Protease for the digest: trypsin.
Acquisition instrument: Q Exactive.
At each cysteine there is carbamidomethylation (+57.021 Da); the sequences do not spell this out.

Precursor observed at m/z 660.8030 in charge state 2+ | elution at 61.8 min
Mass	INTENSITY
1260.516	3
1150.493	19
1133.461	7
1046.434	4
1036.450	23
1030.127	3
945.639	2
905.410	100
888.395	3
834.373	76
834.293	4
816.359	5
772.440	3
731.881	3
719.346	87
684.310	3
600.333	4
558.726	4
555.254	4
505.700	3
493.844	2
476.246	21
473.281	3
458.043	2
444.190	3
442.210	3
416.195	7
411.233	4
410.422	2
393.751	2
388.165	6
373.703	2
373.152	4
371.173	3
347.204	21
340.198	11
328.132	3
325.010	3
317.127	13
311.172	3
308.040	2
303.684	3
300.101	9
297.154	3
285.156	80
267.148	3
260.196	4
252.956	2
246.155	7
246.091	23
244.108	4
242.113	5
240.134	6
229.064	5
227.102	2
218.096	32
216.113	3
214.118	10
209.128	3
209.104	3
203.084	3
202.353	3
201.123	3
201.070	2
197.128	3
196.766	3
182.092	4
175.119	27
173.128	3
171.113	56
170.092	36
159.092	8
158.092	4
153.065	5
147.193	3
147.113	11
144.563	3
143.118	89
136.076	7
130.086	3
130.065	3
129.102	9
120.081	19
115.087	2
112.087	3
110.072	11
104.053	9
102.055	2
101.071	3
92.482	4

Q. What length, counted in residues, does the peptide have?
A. Peptide length = 12 residues.

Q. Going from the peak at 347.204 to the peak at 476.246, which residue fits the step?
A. A residue mass of 129.043, that of glutamate (E), matches the observed gap of 129.042.

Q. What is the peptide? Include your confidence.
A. AVNMADGWETAR
Confidence: 99%

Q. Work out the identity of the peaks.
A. 175.119 = y1, 246.155 = y2, 347.204 = y3, 476.246 = y4, 719.346 = y6, 834.373 = y7, 905.410 = y8, 1036.450 = y9, 1150.493 = y10, 171.113 = b2, 285.156 = b3, 416.195 = b4, 158.092 = y1-NH3, 816.359 = y7-H2O, 1133.461 = y10-NH3, 267.148 = b3-H2O, 143.118 = a2, 203.084 = internal MA, 214.118 = internal VN, 216.113 = internal GW-CO, 218.096 = internal NM-CO, 244.108 = internal GW, 246.091 = internal NM, 317.127 = internal NMA, 373.152 = internal GWE, 102.055 = immonium E, 104.053 = immonium M, 112.087 = immonium R-NH3, 159.092 = immonium W

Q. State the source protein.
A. Allantoate amidinohydrolase (allc, A0A8C4F4K5), residues 237 to 248.

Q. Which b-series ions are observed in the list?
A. b2, b3 and b4.